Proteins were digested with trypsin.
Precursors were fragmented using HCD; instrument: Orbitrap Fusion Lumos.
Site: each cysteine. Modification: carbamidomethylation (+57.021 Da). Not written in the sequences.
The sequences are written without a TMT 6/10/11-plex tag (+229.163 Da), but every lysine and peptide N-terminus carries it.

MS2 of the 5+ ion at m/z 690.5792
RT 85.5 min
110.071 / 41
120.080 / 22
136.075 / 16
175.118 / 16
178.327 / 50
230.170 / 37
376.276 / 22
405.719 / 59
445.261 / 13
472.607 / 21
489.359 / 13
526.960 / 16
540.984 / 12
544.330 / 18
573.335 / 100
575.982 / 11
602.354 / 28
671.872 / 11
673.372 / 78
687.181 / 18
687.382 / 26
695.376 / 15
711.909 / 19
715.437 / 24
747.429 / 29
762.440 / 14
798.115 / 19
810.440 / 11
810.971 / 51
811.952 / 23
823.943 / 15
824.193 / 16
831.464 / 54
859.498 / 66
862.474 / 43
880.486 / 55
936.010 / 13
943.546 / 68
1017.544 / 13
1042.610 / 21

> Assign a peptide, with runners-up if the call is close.
QSVEHFTKYFTEAGLKELSEYVR
Match confidence: confident

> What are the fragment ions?
110.07 imm. H, 120.08 imm. F, 136.08 imm. Y, 175.12 y1, 230.17 whole tag, 405.72 b5++, 445.26 b2, 472.61 b8+++, 526.96 b9+++, 544.33 b3, 575.98 b10+++, 673.37 b4, 687.18 parent-NH3^5, 687.38 parent-NH3^5 M+1, 711.91 y10++, 747.43 y11++, 810.44 b5, 811.95 y12++, 831.46 y17+++, 862.47 y13++, 880.49 y18+++, 936.01 y14++, 1017.54 y15++

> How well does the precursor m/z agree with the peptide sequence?
From the calculated m/z, 690.5802, an error of -1.5 ppm follows.